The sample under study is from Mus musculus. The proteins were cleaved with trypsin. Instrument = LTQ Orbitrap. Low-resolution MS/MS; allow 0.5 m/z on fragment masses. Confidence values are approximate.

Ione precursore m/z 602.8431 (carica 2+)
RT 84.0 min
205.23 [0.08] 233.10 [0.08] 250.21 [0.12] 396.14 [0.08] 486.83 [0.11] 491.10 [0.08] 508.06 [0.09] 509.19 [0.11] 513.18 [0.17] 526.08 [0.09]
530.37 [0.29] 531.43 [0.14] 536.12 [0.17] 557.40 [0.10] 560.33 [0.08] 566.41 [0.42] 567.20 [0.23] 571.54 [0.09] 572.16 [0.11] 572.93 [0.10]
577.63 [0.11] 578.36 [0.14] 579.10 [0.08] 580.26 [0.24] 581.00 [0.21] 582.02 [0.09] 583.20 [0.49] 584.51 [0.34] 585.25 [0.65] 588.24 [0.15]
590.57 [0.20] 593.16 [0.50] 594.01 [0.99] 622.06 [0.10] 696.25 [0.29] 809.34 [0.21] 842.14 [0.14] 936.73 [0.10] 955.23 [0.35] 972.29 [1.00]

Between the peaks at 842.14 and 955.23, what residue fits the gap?
The separation is 113.09, consistent with leucine or isoleucine (L/I) at residue mass 113.08.

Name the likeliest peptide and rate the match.
TMYLLGYIPK[Label:13C(6)] (near certain, 99%)

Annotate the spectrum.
{"a2": 205.23, "y2": 250.21, "b3": 396.14, "y8 2+": 486.83, "b4-H2O": 491.10, "y4-H2O": 508.06, "b4 or y4-NH3": 509.19, "y4": 526.08, "y5": 583.20, "precursor-H2O 2+": 594.01, "b5": 622.06, "y6": 696.25, "y7": 809.34, "b7": 842.14, "b8": 955.23, "y8": 972.29}

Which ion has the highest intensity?
What appears at m/z 972.29 is y8, namely the last 8 residues (YLLGYIPK), charge 1+.